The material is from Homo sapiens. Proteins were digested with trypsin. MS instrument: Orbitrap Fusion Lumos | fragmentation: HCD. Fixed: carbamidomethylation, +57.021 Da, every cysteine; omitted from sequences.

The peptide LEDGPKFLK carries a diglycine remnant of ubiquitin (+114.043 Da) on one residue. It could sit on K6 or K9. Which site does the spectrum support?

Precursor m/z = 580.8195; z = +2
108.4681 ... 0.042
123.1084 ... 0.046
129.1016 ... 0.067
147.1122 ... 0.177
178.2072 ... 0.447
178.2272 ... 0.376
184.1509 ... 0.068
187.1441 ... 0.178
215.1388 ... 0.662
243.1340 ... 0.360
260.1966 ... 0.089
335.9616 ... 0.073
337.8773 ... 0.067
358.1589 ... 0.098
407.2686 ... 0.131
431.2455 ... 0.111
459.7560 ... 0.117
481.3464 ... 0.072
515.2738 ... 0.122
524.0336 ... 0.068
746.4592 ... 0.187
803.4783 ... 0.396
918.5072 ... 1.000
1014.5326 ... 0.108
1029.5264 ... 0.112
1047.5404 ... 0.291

It sits on K6: LEDGPK(gg)FLK. Looking at y1 at 147.1122, y3 at 407.2686 and b8 at 1014.5326, the match is with K6, not with K9.

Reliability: near certain
Fragment ions: y1-H2O = 129.1016, y1 = 147.1122, a2 = 215.1388, b2 = 243.1340, y2 = 260.1966, b3 = 358.1589, y3 = 407.2686, y7^2 = 459.7560, y8-H2O^2 = 515.2738, y5 = 746.4592, y6 = 803.4783, y7 = 918.5072, b8 = 1014.5326, y8-H2O = 1029.5264, y8 = 1047.5404